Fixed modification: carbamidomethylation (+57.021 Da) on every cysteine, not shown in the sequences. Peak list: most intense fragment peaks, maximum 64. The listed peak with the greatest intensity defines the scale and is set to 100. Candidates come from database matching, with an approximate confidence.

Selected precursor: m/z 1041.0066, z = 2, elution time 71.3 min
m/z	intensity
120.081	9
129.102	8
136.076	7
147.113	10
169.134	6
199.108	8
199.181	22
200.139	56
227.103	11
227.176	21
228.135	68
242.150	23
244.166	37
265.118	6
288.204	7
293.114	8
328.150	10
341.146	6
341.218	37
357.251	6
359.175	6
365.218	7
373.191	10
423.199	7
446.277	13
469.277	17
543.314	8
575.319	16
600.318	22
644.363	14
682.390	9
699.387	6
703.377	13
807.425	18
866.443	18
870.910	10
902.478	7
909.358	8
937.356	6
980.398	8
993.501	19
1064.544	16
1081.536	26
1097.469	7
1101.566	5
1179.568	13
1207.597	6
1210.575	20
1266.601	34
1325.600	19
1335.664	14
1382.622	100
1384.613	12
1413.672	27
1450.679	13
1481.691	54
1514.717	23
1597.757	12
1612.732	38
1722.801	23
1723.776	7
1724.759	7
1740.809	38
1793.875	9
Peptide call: NIIQMVGDESQYQEWLK
Reliability: 0.99
Chemical formula: C92H141N23O30S
Theoretical neutral mass: 2079.9935 Da
Error: +2.5 ppm
Backbone bonds with an ion: 13 of 16
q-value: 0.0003
Order taken from the database: N1-I2, S10-Q11, W15-L16
Labelled peaks:
129.102 → y1-H2O
136.076 → imm Y
147.113 → y1
199.181 → int(II-CO)
200.139 → a2
227.176 → int(II)
228.135 → b2
242.150 → int(IQ)
341.218 → b3
359.175 → int(QMV)
373.191 → int(IQM)
446.277 → y3
469.277 → b4
575.319 → y4
600.318 → b5
699.387 → b6
703.377 → y5
866.443 → y6
1081.536 → y8
1210.575 → y9
1325.600 → y10
1382.622 → y11
1481.691 → y12
1612.732 → y13
1723.776 → y14-NH3
Probable co-eluting peptide: LATPVFDGAQEEDVFATLR, 2+, precursor 1040.02. Ions: y2 288.204, y10 1207.597, y13 1450.679, y14 1597.757, y16 1793.875

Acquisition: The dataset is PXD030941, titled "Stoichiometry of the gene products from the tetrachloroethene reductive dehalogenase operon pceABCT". Digestion of the proteins employed trypsin. Which instrument? Orbitrap Exploris 480.